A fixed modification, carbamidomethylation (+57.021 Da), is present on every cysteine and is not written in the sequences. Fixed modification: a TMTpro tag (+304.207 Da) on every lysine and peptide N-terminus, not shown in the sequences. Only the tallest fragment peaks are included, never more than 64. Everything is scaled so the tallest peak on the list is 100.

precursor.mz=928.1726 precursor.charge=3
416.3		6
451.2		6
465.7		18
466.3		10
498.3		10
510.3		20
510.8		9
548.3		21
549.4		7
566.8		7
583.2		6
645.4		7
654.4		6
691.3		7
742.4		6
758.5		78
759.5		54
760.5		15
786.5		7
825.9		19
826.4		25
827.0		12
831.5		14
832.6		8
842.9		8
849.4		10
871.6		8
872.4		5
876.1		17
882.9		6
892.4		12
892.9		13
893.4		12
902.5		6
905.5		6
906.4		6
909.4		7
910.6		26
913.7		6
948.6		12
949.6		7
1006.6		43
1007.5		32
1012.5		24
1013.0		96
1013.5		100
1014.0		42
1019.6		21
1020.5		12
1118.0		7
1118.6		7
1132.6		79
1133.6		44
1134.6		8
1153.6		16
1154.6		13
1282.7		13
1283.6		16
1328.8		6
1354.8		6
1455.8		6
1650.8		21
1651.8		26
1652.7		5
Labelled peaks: 583.2 is y5, 654.4 is y6, 909.4 is y9, 1006.6 is y10, 1153.6 is y11, 1282.7 is y12, 1650.8 is y16, 826.4 is y16^2, 645.4 is y19^3, 691.3 is b4, 849.4 is b6, 948.6 is b7, 1019.6 is b8, 510.3 is b8^2, 1132.6 is b9, 566.8 is b9^2, 1328.8 is b11, 831.5 is b6-18, 548.3 is a3, 832.6 is b6-18+i, 949.6 is b7+i, 1007.5 is y10+i, 1020.5 is b8+i, 1133.6 is b9+i, 1154.6 is y11+i, 1651.8 is y16+i
Candidate sequences:
1. TVADGTVALPVTAEFPLAAAAEAHR (0.99)
Modified residues: only the fixed ones
Bonds covered: 12 of 24
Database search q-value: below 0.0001
From protein: Quinone oxidoreductase (KY5_4594c, A0A291QDC8)
Position in protein: 283-307
Organism: Streptomyces formicae
Observed mass: 2781.496 Da

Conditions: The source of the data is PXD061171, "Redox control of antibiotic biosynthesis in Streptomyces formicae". Source species: Streptomyces formicae. The sample was digested using trypsin. Mass spectrometer: Orbitrap Eclipse. Fragmentation method: CID. Fragment m/z values are accurate only to about 0.5.